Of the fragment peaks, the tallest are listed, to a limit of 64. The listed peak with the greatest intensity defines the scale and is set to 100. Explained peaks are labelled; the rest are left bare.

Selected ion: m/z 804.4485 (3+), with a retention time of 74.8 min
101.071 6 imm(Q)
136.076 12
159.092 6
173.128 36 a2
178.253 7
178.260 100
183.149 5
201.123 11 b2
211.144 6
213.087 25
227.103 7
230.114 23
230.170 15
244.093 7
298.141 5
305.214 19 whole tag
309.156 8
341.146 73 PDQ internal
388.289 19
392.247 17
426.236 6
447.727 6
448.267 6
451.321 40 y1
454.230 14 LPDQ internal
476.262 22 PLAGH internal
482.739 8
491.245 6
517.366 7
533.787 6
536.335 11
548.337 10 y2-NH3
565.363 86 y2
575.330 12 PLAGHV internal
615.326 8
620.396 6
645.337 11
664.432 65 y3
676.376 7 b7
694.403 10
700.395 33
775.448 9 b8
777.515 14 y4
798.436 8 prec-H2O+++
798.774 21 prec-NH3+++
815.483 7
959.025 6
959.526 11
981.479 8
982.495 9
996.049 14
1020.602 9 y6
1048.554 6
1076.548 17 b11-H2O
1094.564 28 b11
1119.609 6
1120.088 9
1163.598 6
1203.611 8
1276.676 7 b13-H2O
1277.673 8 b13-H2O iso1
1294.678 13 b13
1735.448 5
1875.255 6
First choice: TVPLAGHVGFDSLPDQLVNK[TMTpro]
Assignment confidence: firm
PTMs: a TMTpro tag on K20 | Calculated monoisotopic mass: 2410.3181 Da | Share of listed intensity explained: 52% | Bonds covered: 10 of 19 | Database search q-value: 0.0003 | Taxon: Mus musculus | Neutral mass: 2410.324 Da

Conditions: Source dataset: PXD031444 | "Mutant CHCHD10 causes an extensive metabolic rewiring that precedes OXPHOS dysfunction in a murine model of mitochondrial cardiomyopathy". The sample under study is from Mus musculus. Experimental condition: material: heart. Protease: trypsin. Fragment spectra were generated by HCD and measured on Orbitrap Fusion Lumos.